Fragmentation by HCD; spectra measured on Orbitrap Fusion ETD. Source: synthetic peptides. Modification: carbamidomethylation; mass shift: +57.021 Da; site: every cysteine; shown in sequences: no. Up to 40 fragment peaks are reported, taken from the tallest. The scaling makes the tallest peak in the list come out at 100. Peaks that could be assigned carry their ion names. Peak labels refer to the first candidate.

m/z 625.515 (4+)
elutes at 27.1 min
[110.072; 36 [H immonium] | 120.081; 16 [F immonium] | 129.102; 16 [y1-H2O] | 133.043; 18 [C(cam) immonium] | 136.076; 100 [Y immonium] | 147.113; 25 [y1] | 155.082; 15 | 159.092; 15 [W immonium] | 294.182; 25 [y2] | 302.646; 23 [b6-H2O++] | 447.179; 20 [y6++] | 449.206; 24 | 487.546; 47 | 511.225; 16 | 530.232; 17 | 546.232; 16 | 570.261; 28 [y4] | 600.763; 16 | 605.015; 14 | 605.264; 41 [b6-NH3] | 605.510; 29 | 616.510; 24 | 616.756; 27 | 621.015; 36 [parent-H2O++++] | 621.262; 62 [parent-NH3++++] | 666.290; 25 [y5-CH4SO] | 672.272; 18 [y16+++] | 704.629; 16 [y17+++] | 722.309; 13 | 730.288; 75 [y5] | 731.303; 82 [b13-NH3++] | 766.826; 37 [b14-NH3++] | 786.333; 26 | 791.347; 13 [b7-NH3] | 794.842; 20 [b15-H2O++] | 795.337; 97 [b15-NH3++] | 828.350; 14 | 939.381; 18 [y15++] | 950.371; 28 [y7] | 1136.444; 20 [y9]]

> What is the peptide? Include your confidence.
QATSPHWSTHTEDAGYCM[Oxidation]EFK (confidence 0.99)

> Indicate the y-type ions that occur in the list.
y1, y2, y4, y5, y6, y7, y9, y15, y16 and y17.

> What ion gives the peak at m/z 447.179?
m/z 447.179 corresponds to y6++, i.e. the last 6 residues (YCMEFK), charge 2+.

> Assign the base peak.
The peak at m/z 136.076 is the ion Y immonium, which here means the immonium ion of tyrosine.